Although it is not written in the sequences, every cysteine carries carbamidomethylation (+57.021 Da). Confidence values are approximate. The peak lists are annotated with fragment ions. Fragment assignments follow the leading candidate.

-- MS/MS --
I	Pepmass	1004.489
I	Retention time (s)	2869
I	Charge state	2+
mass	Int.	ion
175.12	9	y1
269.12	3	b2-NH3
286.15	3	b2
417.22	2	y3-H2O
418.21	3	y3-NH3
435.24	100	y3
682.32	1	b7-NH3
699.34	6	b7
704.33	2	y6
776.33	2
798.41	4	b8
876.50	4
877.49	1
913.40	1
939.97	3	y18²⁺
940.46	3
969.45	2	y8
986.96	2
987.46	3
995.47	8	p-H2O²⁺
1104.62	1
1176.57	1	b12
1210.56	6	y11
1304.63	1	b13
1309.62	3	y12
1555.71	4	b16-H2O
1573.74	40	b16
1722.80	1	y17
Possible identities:
1) ERGLGGEVPGSHQGPDPYR (prob. 99%)
Molecular formula: C85H130N28O29; Protein: Transmembrane protein 205 (TMEM205, Q6UW68); Neutral mass: 2006.963 Da

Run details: The analysed material came from Homo sapiens. The sample: material: cell line; strain: OVCAR5. Enzymatic digestion was performed using trypsin. Fragmentation mode: HCD.